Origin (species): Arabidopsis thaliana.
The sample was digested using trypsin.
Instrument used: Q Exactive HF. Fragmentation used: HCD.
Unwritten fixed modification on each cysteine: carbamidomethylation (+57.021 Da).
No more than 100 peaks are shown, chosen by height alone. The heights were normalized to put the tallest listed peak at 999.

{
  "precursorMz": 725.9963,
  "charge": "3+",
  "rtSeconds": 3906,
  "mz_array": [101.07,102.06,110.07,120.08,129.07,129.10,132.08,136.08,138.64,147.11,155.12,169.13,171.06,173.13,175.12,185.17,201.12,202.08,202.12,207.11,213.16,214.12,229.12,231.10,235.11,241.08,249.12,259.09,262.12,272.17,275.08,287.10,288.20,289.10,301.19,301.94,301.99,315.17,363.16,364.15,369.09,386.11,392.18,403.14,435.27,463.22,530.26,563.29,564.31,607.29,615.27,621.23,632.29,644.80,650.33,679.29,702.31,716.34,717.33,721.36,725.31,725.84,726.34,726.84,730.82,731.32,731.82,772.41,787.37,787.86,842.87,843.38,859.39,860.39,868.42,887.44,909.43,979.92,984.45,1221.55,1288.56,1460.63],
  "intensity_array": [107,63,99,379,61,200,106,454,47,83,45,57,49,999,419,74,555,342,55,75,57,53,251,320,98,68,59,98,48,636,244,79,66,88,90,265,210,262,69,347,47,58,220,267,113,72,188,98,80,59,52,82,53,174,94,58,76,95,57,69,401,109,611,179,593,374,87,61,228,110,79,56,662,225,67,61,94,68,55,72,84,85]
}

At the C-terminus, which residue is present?
Arginine (R).

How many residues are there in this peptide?
Number of residues: 19.

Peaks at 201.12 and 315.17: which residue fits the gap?
It works out to 114.05, which fits asparagine (N) (residue mass 114.04).

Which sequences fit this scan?
SINCQIGDGSQEDAHEFLR
Match probability: 99%
Competing matches: nothing close

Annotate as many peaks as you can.
175.12	y1
288.20	y2
435.27	y3
564.31	y4
772.41	y6
887.44	y7
644.80	y11(2+)
702.31	y12(2+)
1460.63	y13
730.82	y13(2+)
787.37	y14(2+)
201.12	b2
315.17	b3
716.34	b6
979.92	y17-NH3(2+)
173.13	a2
403.14	int NCQ
101.07	imm. Q
102.06	imm. E
110.07	imm. H
120.08	imm. F
202.12	b2 M+1
731.32	y13(2+) M+1
731.82	y13(2+) M+2

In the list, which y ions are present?
y1, y2, y3, y4, y6, y7, y11, y12, y13 and y14.

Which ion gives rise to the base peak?
The signal at m/z 173.13 corresponds to a2, namely the first 2 residues (SI), charge 1+, minus CO.

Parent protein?
Ubiquitin carboxyl-terminal hydrolase 15 (UBP15, Q9FPS9), residues 511 to 529 (shared; other genes: 3).

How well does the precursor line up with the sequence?
Calculation gives m/z 725.9956, hence an error of +0.9 ppm.